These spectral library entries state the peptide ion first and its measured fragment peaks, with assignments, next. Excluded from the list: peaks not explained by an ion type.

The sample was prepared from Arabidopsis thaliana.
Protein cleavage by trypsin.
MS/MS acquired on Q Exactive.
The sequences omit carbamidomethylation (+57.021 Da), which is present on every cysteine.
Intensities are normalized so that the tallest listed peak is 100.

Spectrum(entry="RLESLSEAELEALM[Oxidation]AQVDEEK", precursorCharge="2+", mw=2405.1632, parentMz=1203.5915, data=[(520.218, 5, "y4"), (619.295, 4, "y5"), (629.322, 2, "b11++"), (664.839, 2, "b12++"), (730.322, 2, "y6-NH3"), (747.358, 3, "y6"), (787.428, 1, "a7"), (815.426, 3, "b7"), (818.390, 5, "y7"), (886.472, 2, "b8"), (894.437, 1, "b16++"), (901.428, 3, "y8-CH4SO"), (965.432, 2, "y8"), (1015.509, 9, "b9"), (1078.512, 1, "y9"), (1085.550, 2, "y10-CH4SO"), (1100.593, 2, "a10"), (1128.588, 7, "b10"), (1149.551, 4, "y10"), (1171.593, 100, "prec-CH4SO++"), (1194.584, 14, "prec-H2O++"), (1229.644, 2, "a11"), (1240.617, 2, "b11-NH3"), (1257.637, 15, "b11"), (1328.674, 14, "b12"), (1413.766, 8, "a13"), (1441.758, 21, "b13"), (1524.794, 6, "b14-CH4SO"), (1588.799, 7, "b14"), (1631.830, 2, "a15"), (1659.827, 7, "b15"), (1723.884, 7, "b16-CH4SO"), (1787.884, 7, "b16"), (1822.949, 4, "b17-CH4SO"), (1886.965, 8, "b17"), (1937.986, 12, "b18-CH4SO"), (2001.971, 12, "b18"), (2067.028, 4, "b19-CH4SO"), (2131.042, 4, "b19")])
Conf.: 99%

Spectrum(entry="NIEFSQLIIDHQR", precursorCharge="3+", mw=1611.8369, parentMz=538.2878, data=[(503.283, 9, "y8-NH3++"), (628.844, 18, "y10++"), (668.350, 100, "y5"), (684.366, 18, "y11-H2O++"), (693.363, 18, "y11++"), (781.434, 96, "y6"), (894.519, 72, "y7"), (1022.579, 17, "y8"), (1109.610, 41, "y9")])
Conf.: 99%